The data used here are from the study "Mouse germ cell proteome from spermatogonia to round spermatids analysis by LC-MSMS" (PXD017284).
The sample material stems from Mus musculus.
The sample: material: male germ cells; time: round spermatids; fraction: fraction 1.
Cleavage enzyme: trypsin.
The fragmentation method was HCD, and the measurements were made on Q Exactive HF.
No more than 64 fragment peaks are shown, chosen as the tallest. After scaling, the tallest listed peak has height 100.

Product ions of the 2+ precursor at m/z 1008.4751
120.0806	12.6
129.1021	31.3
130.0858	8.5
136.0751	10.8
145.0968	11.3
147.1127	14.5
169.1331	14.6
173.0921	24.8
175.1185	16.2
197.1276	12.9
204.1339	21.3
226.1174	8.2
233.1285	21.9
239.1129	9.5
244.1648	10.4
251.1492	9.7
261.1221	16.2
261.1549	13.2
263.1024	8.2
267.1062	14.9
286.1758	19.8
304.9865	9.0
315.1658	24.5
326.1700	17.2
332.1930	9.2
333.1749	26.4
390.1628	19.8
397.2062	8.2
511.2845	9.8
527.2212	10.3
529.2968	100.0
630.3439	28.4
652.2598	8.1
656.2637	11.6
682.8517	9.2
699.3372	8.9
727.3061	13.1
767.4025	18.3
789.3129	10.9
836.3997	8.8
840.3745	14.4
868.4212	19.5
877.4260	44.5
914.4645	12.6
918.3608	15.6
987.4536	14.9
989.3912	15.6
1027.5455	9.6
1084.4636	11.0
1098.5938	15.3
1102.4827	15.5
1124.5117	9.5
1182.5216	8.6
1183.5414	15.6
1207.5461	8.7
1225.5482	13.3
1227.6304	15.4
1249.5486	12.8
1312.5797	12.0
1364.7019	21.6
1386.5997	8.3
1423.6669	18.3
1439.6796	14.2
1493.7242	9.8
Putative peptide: FDPYEHEALFHTPVEGK
Probability: 0.99
PTMs: none
Theoretical neutral mass: 2014.9425 Da
Mass error: -3.4 ppm
Matched intensity: 73%
Cleavages seen: 13 of 16
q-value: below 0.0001
Source protein: GrpE protein homolog 1, mitochondrial (Grpel1, Q99LP6)
Protein positions: 170-186
Species: Mus musculus
Stretches of unproven order: F1-D2, P3-Y4, P13-V14
What each peak is: 147.1127 [y1]; 204.1339 [y2]; 333.1749 [y3]; 529.2968 [y5]; 630.3439 [y6]; 767.4025 [y7]; 914.4645 [y8]; 1027.5455 [y9]; 1098.5938 [y10]; 1227.6304 [y11]; 1364.7019 [y12]; 682.8517 [y12 2+]; 1493.7242 [y13]; 877.4260 [y15 2+]; 263.1024 [b2]; 652.2598 [b5]; 789.3129 [b6]; 918.3608 [b7]; 989.3912 [b8]; 1102.4827 [b9]; 1249.5486 [b10]; 1386.5997 [b11]; 129.1021 [y1-H2O]; 130.0858 [y1-NH3]; 315.1658 [y3-H2O]; 511.2845 [y5-H2O]; 868.4212 [y15-H2O 2+]; 1084.4636 [b9-H2O]; 169.1331 [internal PV-CO]; 197.1276 [internal PV]; 233.1285 [internal PY-CO]; 239.1129 [internal HT]; 261.1221 [internal PY]; 267.1062 [internal EH]; 326.1700 [internal PVE]; 332.1930 [internal ALF]; 390.1628 [internal PYE]; 527.2212 [internal PYEH]; 656.2637 [internal PYEHE]; 727.3061 [internal PYEHEA]; 120.0806 [imm(F)]; 136.0751 [imm(Y)]